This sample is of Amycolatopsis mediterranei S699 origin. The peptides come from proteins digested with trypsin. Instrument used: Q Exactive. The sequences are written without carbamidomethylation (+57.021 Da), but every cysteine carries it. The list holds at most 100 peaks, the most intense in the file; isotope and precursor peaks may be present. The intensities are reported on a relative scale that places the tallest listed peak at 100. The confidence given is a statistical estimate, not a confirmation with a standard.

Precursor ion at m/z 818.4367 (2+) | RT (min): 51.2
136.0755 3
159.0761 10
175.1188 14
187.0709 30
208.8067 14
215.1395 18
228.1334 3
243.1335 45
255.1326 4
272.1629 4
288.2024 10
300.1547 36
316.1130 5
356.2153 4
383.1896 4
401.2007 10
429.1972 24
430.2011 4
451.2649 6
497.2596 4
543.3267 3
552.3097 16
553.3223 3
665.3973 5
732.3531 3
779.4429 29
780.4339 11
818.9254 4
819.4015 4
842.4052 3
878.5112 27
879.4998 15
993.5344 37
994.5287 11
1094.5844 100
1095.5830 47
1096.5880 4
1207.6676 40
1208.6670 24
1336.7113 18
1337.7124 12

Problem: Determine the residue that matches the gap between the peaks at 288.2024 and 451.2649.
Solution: The residue mass of tyrosine (Y) is 163.0633, which matches the gap of 163.0625.

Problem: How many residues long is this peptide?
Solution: Residues: 14.

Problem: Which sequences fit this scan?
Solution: GELEITDVNLTYLR (99%)

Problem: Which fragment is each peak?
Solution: 136.08 (Y immonium), 159.08 (a2), 175.12 (y1), 187.07 (b2), 215.14 (IT internal), 228.13 (NL internal), 243.13 (EL internal), 272.16 (a3), 288.20 (y2), 300.15 (b3), 356.22 (LEI internal), 401.20 (a4), 429.20 (b4), 430.20 (b4 isotope), 451.26 (y3), 552.31 (y4), 665.40 (y5), 779.44 (y6), 878.51 (y7), 993.53 (y8), 1094.58 (y9), 1095.58 (y9 isotope), 1096.59 (y9 2nd isotope), 1207.67 (y10), 1208.67 (y10 isotope), 1336.71 (y11), 1337.71 (y11 isotope)

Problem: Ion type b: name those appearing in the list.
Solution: b2, b3 and b4.